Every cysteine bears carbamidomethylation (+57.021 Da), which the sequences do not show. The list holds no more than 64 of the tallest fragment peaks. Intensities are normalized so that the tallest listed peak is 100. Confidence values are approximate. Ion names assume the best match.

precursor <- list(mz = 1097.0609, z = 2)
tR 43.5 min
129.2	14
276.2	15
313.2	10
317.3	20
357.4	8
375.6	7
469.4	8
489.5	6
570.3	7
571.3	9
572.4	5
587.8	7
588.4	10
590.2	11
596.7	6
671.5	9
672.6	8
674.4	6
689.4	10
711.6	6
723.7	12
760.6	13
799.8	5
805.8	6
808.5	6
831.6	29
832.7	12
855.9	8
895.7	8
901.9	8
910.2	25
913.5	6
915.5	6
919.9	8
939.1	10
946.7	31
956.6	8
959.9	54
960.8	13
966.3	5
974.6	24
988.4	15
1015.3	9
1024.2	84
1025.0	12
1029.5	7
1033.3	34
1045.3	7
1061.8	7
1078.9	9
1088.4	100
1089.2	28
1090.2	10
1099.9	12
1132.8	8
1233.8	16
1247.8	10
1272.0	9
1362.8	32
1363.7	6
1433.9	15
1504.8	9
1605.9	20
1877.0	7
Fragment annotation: 317.3 (y3+) | 946.7 (y9+) | 1233.8 (y12+) | 1362.8 (y13+) | 1504.8 (y15+) | 1605.9 (y16+) | 910.2 (y18++) | 959.9 (y19++) | 276.2 (b2+) | 489.5 (b4+) | 588.4 (b5+) | 689.4 (b6+) | 1247.8 (b12+) | 1877.0 (b18+) | 939.1 (b18++) | 974.6 (b19++) | 129.2 (y1-H2O+) | 357.4 (b3-H2O+) | 671.5 (b6-H2O+) | 760.6 (y7+ or b7+) | 831.6 (y8+ or b8+) | 1132.8 (b11+ or y11+) | 1433.9 (y14+ or b14+) | 1088.4 (precursor-H2O++) | 1363.7 (y13+ M+1)
Suggested sequence: FKVNVTAAETADDASRAEAVK (confident, 99%)
Modified residues: none; Monoisotopic mass: 2192.1073 Da; Precursor error: -0.0 ppm; Intensity explained: 53%; Bonds covered: 10 of 20; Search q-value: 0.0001; Observed mass: 2192.107 Da

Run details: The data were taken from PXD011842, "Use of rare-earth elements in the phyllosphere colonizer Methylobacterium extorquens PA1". organism=Methylorubrum extorquens PA1. Experimental condition: strain: PA1; material: bacterial cells. Peptides were generated by digestion with trypsin. The spectra come from Orbitrap Fusion, and fragmentation was by HCD. Expect fragment mass errors of up to 0.5 m/z.